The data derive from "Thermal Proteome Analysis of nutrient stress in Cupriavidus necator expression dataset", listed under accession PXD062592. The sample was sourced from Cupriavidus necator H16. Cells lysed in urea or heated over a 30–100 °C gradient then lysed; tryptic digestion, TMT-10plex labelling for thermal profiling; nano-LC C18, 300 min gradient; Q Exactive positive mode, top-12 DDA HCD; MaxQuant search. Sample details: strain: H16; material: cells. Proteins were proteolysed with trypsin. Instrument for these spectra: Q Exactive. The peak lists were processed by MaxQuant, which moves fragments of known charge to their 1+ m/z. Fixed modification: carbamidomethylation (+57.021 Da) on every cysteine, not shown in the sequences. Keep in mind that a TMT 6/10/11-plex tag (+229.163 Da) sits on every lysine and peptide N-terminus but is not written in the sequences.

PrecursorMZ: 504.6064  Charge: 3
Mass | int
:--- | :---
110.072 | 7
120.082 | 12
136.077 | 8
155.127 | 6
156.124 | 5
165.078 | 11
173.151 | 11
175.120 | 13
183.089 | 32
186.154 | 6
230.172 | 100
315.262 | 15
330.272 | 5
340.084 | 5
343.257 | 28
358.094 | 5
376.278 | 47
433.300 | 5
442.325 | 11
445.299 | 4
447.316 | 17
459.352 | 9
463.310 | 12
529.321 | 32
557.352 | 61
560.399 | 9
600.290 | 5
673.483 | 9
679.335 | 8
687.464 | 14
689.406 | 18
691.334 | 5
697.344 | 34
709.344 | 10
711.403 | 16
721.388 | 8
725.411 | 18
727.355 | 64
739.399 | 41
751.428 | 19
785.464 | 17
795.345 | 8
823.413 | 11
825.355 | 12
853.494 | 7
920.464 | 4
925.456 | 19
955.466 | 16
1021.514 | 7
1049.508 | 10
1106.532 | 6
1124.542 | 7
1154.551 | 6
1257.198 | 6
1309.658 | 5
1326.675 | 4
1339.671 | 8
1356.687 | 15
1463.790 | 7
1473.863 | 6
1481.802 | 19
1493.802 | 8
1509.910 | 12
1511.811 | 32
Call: IVDIDPESK with a calcium ion in place of two protons (+37.947 Da); the site is not settled (very likely)
From protein: DUF5666 domain-containing protein (H16_A0496, Q0KEC5) | Position in protein: 44-52
Peak labels: y1 (376.28); y2 (463.31); y4 (727.36); y6 (955.47); b1 (343.26); b2 (442.33); b3 (557.35); b5 (785.46); b7 (1049.51); y2-18 (445.30); y4-18 (709.34); y5-17 (825.36); a1 (315.26); a7 (1021.51); prec (1511.81); tag ion (230.17)